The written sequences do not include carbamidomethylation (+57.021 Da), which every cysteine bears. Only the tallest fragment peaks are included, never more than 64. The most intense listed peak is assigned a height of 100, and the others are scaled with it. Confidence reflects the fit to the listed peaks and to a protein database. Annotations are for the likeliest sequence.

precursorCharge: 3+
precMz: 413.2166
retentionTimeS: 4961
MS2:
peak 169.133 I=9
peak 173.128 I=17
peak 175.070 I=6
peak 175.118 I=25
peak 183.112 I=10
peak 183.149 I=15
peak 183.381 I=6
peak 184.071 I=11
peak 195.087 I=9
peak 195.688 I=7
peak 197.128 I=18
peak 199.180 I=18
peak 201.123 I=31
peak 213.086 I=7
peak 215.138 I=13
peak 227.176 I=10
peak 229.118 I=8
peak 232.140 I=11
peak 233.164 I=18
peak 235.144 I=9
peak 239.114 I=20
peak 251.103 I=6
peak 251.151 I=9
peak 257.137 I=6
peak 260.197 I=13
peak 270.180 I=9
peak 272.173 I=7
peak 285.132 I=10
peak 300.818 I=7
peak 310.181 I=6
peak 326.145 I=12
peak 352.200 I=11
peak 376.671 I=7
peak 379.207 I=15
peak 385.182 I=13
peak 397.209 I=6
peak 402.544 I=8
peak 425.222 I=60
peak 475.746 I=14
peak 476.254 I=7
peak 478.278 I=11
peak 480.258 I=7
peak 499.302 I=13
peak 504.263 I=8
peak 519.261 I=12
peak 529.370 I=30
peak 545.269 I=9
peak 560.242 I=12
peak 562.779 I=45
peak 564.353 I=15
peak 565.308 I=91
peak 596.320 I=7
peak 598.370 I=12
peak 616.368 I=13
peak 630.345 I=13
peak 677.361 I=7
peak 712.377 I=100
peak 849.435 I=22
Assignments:
175.118 y_1
232.140 y_2
379.207 y_3
478.278 y_4
565.308 y_5
712.377 y_6
849.435 y_7
425.222 y_7^2+
475.746 y_8^2+
519.261 y_9^2+
562.779 y_10^2+
201.123 b_2
183.112 b_2-H2O
173.128 a_2
175.070 int(SS)
239.114 int(TH)
257.137 int(HF-CO)
285.132 int(HF)
326.145 int(STH)
Interpretation: LSSTHFSVFGR - 0.99
Formula: C56H84N16O16 | Monoisotopic mass: 1236.6251 Da | Mass error: +2.3 ppm | Explained intensity: 56% | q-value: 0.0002 | Organism: Aquifex aeolicus

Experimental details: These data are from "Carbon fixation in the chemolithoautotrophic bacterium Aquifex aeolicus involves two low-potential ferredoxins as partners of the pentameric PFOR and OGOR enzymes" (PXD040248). Derived from Aquifex aeolicus. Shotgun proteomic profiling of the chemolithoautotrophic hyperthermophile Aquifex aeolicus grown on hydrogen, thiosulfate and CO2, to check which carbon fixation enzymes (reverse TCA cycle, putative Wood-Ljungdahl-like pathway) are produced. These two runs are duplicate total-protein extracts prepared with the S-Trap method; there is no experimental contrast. Sample conditions: strain: VF5; material: cells; medium: SME mineral medium with thiosulfate under H2/CO2; time: late exponential phase; extract: total protein extract (5% SDS), S-Trap digestion. Cleavage enzyme: trypsin. The mass spectrometer used was Q Exactive, with HCD as the fragmentation method.